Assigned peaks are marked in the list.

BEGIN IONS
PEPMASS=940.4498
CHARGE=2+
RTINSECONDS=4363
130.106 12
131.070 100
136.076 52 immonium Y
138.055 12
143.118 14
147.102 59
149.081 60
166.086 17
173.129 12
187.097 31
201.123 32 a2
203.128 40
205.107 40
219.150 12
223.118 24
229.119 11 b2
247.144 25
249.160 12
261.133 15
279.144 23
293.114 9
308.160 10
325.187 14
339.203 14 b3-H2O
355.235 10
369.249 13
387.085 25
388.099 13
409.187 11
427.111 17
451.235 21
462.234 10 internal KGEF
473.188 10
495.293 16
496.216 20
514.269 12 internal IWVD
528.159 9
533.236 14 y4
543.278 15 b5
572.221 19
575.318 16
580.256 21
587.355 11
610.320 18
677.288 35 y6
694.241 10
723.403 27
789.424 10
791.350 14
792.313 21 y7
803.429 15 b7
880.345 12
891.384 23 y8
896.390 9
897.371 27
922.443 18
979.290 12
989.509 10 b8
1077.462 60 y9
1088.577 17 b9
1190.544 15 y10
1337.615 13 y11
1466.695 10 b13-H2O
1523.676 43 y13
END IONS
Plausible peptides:
1. DLKGEFIWVDGSHVDY (0.99)
Chemical formula: C87H122N20O27
Calculated mass: 1878.8788 Da
Mass error: +3.3 ppm
Cleavages seen: 9 of 15
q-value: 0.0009
Measured neutral mass: 1878.885 Da

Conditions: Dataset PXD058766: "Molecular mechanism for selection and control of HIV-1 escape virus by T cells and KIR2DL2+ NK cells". The study covers Homo sapiens and Human immunodeficiency virus 1. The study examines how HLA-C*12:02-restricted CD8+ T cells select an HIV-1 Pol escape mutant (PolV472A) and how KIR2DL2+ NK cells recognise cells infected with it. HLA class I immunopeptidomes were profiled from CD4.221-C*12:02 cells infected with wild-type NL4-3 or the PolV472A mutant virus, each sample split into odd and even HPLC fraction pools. Sample details: strain: CD4.221-C*12:02; material: B lymphoblastoid cells; treatment: HIV-1 NL4-3 PolV472A infection; genotype: virus Pol V472A mutant; time: 3 days post infection; extract: HLA class I peptides (W6/32 immunoprecipitation); fraction: even fraction pool. The peptides under study were measured in the absence of a protease digestion step. Note that the instrument was Q Exactive HF.